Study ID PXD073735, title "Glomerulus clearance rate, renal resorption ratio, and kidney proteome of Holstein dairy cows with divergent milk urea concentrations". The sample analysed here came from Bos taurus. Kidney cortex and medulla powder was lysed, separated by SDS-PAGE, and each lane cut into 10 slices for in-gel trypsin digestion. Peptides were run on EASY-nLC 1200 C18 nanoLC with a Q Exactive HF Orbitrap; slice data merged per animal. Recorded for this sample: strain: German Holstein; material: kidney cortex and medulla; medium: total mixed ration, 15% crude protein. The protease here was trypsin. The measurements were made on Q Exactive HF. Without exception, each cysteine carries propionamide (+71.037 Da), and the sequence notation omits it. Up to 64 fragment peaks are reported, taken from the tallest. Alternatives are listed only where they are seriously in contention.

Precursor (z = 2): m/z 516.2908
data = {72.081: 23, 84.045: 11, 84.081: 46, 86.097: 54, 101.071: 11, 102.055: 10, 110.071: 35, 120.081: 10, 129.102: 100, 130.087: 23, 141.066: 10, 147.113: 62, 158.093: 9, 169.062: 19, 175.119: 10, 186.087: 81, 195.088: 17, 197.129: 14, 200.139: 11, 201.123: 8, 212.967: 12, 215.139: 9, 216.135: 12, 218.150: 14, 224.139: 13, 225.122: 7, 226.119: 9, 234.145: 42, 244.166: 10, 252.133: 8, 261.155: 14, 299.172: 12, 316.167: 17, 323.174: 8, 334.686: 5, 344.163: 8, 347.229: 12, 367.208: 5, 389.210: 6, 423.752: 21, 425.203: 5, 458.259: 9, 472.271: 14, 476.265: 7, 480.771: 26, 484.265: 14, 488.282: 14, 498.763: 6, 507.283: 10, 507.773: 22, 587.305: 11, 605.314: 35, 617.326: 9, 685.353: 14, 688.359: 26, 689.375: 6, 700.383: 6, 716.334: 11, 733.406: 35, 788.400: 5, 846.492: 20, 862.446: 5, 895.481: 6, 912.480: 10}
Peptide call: ANLKEEISK (high)
Molecular formula: C44H78N12O16 | Calculated monoisotopic mass: 1030.5659 Da | Error: +1.1 ppm | Share of listed intensity explained: 63% | Bonds covered: 7 of 8 | Measured neutral mass: 1030.567 Da | Specificity: one end was not made by the enzyme | Order taken from the database: none
Marked peaks: y1-H2O 129.102, b2 186.087, y1 147.113, imm(L/I) 86.097, imm(K-NH3) 84.081, y2 234.145, y6 733.406, y5 605.314, y8^2 480.771, y1-NH3 130.087, precursor-NH3^2 507.773, y7^2 423.752, y7 846.492, b2-NH3 169.062, b6 685.353, y3 347.229, y2-H2O 216.135, b3 299.172, imm(E-H2O) 84.045, y5-H2O 587.305, precursor-H2O^2 507.283, imm(E) 102.055, y4-H2O 458.259, a2 158.093, int IS 201.123, y6^2 367.208